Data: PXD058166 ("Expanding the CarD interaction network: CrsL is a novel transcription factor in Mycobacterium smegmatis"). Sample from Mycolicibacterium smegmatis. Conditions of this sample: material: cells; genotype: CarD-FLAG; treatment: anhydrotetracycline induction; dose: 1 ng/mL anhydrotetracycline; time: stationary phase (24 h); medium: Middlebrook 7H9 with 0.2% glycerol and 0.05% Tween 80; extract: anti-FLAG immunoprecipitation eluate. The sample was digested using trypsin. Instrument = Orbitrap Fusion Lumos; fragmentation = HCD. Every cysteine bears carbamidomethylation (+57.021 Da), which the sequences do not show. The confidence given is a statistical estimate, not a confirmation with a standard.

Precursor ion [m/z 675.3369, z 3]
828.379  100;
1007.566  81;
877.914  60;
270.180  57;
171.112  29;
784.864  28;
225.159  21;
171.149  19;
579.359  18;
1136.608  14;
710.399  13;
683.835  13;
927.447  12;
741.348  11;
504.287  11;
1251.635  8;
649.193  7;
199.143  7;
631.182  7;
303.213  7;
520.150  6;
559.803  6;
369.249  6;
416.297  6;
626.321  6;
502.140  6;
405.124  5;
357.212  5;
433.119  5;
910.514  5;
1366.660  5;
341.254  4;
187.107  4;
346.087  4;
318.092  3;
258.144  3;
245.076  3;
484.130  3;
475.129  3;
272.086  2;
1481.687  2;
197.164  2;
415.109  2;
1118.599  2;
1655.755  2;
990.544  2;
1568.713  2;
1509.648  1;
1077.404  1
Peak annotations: 828.379: y14^2+ | 1007.566: y8 | 877.914: y15^2+ | 270.180: b3 | 171.112: b2 | 784.864: y13^2+ | 171.149: internal-VV-CO | 579.359: y4 | 1136.608: y9 | 710.399: y5 | 683.835: y11^2+ | 927.447: y16^2+ | 741.348: y12^2+ | 504.287: y8^2+ | 1251.635: y10 | 199.143: internal-VV | 303.213: y2 | 559.803: y9-H2O^2+ | 369.249: b4 | 416.297: y3 | 626.321: y10^2+ | 405.124: internal-SSDD | 433.119: internal-SDDD | 910.514: y7 | 1366.660: y11 | 341.254: a4 | 187.107: internal-VS | 346.087: internal-DDD | 318.092: internal-SDD | 245.076: internal-DE | 475.129: internal-DDDE | 1481.687: y12 | 1118.599: y9-H2O | 1655.755: y14 | 990.544: y8-NH3 | 1568.713: y13
Proposed sequence: GLVVSSDDDEPVTMYLRK - 0.99
PTMs: none; Chemical formula: C87H142N22O31S; Monoisotopic mass: 2022.9932 Da; Intensity explained: 89%; Bonds covered: 14 of 17; Organism: Mycolicibacterium smegmatis